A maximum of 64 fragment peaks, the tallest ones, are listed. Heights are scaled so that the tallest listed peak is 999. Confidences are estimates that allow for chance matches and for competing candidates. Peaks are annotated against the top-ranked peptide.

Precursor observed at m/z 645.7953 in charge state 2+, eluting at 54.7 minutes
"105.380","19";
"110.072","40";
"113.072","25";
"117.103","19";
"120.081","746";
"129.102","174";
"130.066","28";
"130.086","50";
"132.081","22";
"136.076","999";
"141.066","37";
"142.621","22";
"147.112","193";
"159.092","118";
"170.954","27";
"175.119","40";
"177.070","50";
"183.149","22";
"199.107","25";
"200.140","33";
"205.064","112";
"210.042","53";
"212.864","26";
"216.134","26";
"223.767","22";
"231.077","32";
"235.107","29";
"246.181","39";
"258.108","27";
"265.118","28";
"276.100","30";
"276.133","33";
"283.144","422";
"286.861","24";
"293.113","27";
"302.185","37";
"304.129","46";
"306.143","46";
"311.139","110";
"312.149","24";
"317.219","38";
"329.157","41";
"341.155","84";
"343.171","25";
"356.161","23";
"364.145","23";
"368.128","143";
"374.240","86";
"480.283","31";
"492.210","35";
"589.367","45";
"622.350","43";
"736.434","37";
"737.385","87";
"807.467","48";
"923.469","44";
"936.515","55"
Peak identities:
m/z 147.112: y_1 +K
m/z 246.181: y_2 +V
m/z 317.219: y_3 +A
m/z 480.283: y_4 +Y
m/z 622.350: y_6 +AA
m/z 737.385: y_7 +D
m/z 923.469: y_8 +W
m/z 205.064: b_2 +M[Oxidation]G
m/z 368.128: b_3 +Y
m/z 129.102: y_1-H2O
m/z 130.086: y_1-NH3
m/z 141.066: b_2-CH4SO
m/z 304.129: b_3-CH4SO
m/z 177.070: a_2
m/z 235.107: int AY
m/z 258.108: int DAA
m/z 306.143: int AAY
m/z 136.076: Y immonium
m/z 159.092: W immonium
Call: M[Oxidation]GYWDAAYAVK
Certainty: secure
Runners-up: -
Modified residues: oxidation on M1
Calculated mass: 1289.5751 Da
Precursor error: +0.8 ppm
Intensity explained: 48%
Protein match: Ribulose bisphosphate carboxylase large chain (rbcL, Q9TK52)
Location: 26-36
Organism: Phaeodactylum tricornutum
Observed mass: 1289.576 Da
Residues the ladder does not order: M1-G2

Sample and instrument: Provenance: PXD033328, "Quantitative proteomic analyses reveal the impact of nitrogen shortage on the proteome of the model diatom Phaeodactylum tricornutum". The sample material stems from Phaeodactylum tricornutum. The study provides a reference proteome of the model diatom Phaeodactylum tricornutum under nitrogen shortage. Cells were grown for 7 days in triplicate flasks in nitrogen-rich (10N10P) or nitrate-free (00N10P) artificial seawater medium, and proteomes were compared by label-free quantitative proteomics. Experimental condition: strain: Pt1 CCMP2561; material: cells; time: 7 days. Protease for the digest: trypsin. Spectra were acquired by HCD fragmentation; the instrument was Q Exactive HF.